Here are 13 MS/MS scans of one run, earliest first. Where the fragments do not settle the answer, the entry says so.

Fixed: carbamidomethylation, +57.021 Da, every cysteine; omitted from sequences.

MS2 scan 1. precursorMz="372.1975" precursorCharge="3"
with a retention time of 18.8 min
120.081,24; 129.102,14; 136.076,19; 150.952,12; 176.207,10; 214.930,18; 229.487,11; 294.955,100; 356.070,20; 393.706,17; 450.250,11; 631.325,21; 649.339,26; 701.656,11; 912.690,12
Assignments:
649.339  y5
393.706  y6++ +H
450.250  y7++ +L
120.081  imm. F
Peptide: SQLHFNNVR, probability 0.90

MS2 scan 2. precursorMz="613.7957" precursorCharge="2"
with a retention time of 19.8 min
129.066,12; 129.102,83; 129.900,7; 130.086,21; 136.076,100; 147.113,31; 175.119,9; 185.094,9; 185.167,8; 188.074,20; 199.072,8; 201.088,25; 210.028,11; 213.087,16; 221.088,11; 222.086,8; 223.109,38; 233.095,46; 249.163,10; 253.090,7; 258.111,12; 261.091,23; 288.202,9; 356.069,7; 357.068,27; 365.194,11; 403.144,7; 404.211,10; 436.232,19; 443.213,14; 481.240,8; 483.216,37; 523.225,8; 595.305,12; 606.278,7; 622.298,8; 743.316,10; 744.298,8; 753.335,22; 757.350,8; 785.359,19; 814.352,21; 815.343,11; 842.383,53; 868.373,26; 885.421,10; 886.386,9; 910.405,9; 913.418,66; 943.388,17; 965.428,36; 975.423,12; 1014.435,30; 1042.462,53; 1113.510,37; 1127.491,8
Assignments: no assignments
Peptide: no peptide assigned

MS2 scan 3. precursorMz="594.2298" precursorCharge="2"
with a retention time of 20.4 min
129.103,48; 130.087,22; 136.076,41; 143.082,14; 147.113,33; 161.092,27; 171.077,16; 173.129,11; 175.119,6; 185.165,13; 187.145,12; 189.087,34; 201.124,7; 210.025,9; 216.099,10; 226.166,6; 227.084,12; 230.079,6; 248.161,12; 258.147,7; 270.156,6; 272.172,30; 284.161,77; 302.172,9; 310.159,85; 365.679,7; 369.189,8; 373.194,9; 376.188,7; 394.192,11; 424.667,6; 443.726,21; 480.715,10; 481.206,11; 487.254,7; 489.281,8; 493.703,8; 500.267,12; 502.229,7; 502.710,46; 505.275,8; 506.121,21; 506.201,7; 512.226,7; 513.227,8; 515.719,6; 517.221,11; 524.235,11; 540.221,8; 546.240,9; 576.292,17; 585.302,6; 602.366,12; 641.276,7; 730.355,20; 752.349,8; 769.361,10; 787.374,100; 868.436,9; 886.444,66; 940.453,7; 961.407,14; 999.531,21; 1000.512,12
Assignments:
147.113  y1 +K
506.201  y4 +DDE
129.103  y1-H2O
130.087  y1-NH3
258.147  y2-H2O
136.076  imm. Y
Peptide: KCYDDDDEK, probability 0.25

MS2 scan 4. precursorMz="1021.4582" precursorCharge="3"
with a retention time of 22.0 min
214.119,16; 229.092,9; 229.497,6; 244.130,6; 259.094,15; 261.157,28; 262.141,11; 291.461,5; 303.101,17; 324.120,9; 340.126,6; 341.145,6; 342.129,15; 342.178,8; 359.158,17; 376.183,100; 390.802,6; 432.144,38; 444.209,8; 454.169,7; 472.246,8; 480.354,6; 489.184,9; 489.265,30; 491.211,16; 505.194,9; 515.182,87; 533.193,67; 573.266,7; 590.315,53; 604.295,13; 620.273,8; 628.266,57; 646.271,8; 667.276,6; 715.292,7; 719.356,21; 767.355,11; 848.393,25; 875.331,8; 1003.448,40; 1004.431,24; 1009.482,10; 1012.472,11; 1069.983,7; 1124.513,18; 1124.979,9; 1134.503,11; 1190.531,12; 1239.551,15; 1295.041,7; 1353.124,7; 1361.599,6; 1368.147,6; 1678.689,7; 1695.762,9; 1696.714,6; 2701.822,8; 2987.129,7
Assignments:
261.157  y2 +NK
376.183  y3 +D
491.211  y4 +D
604.295  y5 +I
767.355  y6 +Y
1124.513  y9 +DNK
1239.551  y10 +D
620.273  y10++
1695.762  y14
214.119  b2 +NV
342.178  b3 +Q
244.130  y2-NH3
359.158  y3-NH3
1003.448  y17-NH3++
1124.979  y19-NH3++
667.276  b6-NH3
Peptide: NVQNNNIENNNVDNNIDDNKYIDDNK, probability 0.90

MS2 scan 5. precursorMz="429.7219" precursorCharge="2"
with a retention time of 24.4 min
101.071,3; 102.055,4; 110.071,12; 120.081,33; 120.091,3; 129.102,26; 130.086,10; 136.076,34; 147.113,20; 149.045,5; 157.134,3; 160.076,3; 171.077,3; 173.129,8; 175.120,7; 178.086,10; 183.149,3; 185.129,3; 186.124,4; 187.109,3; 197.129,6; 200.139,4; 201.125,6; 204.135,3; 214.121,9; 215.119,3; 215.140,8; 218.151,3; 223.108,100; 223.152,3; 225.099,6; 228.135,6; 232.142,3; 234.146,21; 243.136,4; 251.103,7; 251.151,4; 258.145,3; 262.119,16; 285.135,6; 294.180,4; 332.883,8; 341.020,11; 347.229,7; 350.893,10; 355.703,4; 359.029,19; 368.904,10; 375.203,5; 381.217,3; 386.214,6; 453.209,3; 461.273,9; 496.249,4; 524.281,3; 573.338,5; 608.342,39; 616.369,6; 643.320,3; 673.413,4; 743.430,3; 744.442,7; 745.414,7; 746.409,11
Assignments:
147.113  y1 +K
234.146  y2 +S
347.229  y3 +L
461.273  y4 +N
608.342  y5 +F
251.103  b2 +SY
129.102  y1-H2O
130.086  y1-NH3
223.108  a2
173.129  int. LS-CO
200.139  int. NL-CO
201.125  int. LS
228.135  int. NL
262.119  int. FN
375.203  int. FNL
120.081  imm. F
136.076  imm. Y
Peptide: SYFNLSK, probability 0.85

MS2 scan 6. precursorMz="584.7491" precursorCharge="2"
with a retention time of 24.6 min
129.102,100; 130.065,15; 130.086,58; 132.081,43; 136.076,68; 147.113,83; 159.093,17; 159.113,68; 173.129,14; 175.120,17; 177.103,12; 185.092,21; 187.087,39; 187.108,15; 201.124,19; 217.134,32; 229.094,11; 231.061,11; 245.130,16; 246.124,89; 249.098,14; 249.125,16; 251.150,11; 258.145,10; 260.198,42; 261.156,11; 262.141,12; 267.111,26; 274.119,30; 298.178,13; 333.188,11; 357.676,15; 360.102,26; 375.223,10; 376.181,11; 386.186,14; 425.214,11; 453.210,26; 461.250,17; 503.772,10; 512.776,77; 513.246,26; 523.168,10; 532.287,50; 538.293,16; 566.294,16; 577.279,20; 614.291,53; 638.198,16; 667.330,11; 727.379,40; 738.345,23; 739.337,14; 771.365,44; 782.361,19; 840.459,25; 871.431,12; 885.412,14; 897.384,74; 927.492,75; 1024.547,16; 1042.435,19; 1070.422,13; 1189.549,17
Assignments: no assignments
Peptide: no confident match
A peptide near this m/z would explain some peaks: SVEHLGDFVGHDDSIK (3+, m/z 585.62): y1 147.113, b2 187.108, y2 260.198, b4 453.210, b5 566.294, y5 577.279, b7 738.345, y7 771.365, b8 885.412, y11 1189.549

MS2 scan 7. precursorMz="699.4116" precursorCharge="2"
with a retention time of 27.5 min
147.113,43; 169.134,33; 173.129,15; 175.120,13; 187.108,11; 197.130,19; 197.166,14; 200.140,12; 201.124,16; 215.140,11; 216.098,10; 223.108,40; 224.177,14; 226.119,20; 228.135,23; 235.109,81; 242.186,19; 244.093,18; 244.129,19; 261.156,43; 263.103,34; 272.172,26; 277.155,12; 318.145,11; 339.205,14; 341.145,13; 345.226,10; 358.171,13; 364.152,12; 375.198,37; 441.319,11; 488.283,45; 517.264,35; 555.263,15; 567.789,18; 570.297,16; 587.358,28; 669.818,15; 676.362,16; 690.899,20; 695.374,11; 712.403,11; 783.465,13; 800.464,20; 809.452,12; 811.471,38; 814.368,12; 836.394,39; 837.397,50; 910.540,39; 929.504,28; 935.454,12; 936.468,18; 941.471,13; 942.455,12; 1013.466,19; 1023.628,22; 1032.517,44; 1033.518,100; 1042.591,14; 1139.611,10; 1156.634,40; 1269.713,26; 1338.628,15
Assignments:
147.113  y1 +K
261.156  y2 +N
375.198  y3 +N
488.283  y4 +L
587.358  y5 +V
800.464  y7 +NV
929.504  y8 +E
1042.591  y9 +L
1156.634  y10 +N
1269.713  y11 +L
242.186  b2 +KL
712.403  b6
811.471  b7 +V
910.540  b8 +V
1023.628  b9 +L
244.129  y2-NH3
358.171  y3-NH3
1139.611  y10-NH3
570.297  y10-NH3++
224.177  b2-H2O
339.205  b3-NH3
695.374  b6-NH3
690.899  p-NH3++
Peptide: KLNLENVVLNNK, probability 0.99

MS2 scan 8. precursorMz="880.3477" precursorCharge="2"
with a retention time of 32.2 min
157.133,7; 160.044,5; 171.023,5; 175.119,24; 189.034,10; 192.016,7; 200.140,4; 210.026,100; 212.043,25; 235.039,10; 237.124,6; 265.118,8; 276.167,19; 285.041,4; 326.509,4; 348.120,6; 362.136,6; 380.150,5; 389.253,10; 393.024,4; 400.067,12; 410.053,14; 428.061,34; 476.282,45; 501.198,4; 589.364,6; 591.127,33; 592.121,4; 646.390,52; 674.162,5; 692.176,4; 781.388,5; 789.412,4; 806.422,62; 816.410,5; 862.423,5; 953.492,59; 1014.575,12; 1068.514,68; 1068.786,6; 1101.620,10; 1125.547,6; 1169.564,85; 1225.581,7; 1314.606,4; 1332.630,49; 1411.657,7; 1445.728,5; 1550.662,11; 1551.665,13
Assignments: no assignments
Peptide: no peptide assigned

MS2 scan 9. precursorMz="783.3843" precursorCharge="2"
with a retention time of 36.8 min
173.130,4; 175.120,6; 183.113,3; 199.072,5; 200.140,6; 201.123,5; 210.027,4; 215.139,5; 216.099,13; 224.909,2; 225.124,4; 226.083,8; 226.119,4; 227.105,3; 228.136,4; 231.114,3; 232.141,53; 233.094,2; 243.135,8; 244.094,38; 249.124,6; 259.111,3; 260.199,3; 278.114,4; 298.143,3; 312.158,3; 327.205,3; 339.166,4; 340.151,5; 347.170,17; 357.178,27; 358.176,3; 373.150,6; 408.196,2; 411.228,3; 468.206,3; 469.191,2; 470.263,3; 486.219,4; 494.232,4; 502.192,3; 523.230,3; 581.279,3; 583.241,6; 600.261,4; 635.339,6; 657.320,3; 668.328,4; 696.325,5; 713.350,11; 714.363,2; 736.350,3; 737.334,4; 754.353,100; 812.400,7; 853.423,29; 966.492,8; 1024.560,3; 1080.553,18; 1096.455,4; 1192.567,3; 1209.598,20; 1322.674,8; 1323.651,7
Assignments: no assignments
Peptide: not identified

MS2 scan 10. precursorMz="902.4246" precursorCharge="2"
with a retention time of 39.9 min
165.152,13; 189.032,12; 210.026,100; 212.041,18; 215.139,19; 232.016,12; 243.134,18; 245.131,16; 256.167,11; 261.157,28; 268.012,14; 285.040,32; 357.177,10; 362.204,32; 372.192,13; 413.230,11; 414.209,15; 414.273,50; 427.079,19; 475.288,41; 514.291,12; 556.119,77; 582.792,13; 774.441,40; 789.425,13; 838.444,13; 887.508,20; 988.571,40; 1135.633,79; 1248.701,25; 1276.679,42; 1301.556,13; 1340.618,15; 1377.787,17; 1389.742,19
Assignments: no assignments
Peptide: no reliable match

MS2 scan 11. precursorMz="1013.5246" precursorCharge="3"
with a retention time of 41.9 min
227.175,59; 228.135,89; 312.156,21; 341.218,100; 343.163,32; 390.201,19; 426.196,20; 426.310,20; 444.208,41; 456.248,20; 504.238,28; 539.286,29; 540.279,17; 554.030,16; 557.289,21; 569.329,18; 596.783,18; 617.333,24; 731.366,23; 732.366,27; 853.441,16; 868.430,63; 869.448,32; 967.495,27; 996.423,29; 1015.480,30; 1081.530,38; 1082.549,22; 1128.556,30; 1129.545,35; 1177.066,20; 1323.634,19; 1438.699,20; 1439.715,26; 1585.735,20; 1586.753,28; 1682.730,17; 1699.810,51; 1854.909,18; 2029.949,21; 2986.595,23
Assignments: no assignments
Peptide: unknown

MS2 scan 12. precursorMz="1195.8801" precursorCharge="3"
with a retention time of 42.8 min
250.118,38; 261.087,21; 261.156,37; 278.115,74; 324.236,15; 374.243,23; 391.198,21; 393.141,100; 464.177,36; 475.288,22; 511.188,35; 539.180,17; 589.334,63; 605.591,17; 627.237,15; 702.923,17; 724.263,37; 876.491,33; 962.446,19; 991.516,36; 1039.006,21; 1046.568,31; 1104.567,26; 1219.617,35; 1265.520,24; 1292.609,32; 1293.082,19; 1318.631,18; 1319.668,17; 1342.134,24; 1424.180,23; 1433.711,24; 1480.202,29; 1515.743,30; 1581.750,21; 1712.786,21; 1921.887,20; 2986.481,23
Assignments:
261.156  y2 +NK
374.243  y3 +L
475.288  y4 +T
589.334  y5 +N
876.491  y8 +TSV
991.516  y9 +D
1219.617  y11 +DL
1433.711  y13 +DV
1039.006  y18++
1480.202  y25++
1515.743  y26++ +A
278.115  b2 +YN
393.141  b3 +D
627.237  b5 +YA
1921.887  y17-H2O
261.087  b2-NH3
539.180  b4-NH3
724.263  b6-NH3
250.118  a2
464.177  int. NDYA
Peptide: YNDYANYVYETLHNNMFDVDLDTSVNTLNK, probability 0.90

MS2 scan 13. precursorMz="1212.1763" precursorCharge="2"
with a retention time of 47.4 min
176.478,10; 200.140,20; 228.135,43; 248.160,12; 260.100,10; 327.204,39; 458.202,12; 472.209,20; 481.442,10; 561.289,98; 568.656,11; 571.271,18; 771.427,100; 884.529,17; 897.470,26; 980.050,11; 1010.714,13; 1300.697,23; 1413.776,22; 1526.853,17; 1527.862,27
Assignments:
248.160  y2 +TK
561.289  y5 +PSE
771.427  y7 +PL
1300.697  y12
1413.776  y13 +L
1526.853  y14 +I
228.135  b2 +NL
327.204  b3 +V
897.470  b8
200.140  a2
1527.862  y14 isotope
Peptide: NLVIDENVILSTLDIPLPSETK, probability 0.90

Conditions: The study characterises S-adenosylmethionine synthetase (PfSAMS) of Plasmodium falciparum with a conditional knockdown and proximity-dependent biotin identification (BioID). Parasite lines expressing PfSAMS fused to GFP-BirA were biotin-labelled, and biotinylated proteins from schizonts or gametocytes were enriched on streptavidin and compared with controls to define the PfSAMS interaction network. Experimental condition: organism: Plasmodium falciparum; strain: NF54; extract: streptavidin pull-down of biotinylated proteins; method: nanoLC-MS/MS Orbitrap Exploris 480 DDA positive mode. Peptides were generated by digestion with trypsin. How were the ions fragmented? By HCD.